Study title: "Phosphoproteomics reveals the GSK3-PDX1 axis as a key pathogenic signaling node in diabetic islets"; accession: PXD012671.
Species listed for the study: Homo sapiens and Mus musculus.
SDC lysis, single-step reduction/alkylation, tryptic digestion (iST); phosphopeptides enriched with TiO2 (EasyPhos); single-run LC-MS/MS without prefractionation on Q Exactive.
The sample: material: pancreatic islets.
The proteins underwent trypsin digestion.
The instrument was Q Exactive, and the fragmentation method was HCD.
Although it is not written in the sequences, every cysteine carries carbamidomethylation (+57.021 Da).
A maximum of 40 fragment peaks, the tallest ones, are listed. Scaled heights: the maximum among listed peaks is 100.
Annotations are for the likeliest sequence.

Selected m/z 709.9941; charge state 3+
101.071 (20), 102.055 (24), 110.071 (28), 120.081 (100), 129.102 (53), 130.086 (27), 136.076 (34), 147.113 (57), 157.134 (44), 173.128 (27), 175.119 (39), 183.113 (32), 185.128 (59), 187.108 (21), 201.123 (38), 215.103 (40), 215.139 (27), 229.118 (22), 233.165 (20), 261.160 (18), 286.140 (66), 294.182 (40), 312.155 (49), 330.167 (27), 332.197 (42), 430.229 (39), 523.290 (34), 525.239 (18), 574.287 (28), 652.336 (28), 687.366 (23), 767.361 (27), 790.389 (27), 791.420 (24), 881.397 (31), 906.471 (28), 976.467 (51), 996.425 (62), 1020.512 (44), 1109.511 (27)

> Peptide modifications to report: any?
No, none.

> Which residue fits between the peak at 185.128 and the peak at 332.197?
The gap amounts to 147.069; the matching residue is phenylalanine (F) at residue mass 147.068.

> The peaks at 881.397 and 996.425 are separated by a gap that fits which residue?
The spacing comes out at 115.028. That corresponds to aspartate (D), residue mass 115.027.

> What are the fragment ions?
  101.071 immonium Q
  102.055 immonium E
  120.081 immonium F
  129.102 y(1)-H2O
  130.086 y(1)-NH3
  147.113 y(1)
  157.134 a(2)
  185.128 b(2)
  286.140 int(LGD)
  294.182 y(2)
  332.197 b(3)
  523.290 y(4)
  652.336 y(5)
  767.361 y(6)
  881.397 y(7)
  996.425 y(8)
  1109.511 y(9)

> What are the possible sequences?
IAFLGDDESALDNDETQFK (99%)